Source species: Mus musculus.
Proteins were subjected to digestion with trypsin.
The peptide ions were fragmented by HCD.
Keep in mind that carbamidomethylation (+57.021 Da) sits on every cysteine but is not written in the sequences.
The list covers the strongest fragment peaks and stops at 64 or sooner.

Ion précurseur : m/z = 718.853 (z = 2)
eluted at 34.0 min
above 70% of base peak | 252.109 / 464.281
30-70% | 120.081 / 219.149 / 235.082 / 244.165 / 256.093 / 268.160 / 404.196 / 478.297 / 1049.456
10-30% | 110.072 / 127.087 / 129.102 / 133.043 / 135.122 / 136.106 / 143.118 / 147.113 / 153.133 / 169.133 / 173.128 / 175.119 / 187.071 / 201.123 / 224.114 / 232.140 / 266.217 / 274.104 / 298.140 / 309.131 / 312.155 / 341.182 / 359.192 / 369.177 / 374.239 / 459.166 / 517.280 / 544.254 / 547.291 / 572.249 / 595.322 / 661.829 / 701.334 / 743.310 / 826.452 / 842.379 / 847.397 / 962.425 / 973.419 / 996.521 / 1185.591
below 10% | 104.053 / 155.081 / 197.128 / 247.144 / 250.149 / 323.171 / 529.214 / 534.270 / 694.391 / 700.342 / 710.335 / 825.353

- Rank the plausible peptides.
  {"NHGGYVDVMPVDK(+6)": "99%"}

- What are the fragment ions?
  153.133 -> y1, 268.160 -> y2, 464.281 -> y4, 595.322 -> y5, 694.391 -> y6, 1185.591 -> y11, 661.829 -> y12^2, 252.109 -> b2, 309.131 -> b3, 529.214 -> b5, 743.310 -> b7, 842.379 -> b8, 973.419 -> b9, 135.122 -> y1-18, 136.106 -> y1-17, 250.149 -> y2-18, 235.082 -> b2-17, 825.353 -> b8-17, 224.114 -> a2, 710.335 -> precursor-17^2, 312.155 -> internal PVD, 104.053 -> M immonium, 110.072 -> H immonium

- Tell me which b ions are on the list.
  b2, b3, b5, b7, b8 and b9.

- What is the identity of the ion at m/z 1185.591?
  m/z 1185.591 is y11: the last 11 residues (GGYVDVMPVDK), charge 1+.

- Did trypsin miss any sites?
  None.

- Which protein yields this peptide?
  Cysteine-rich secretory protein LCCL domain-containing 1 (Crispld1, Q8CGD2), residues 456 to 468.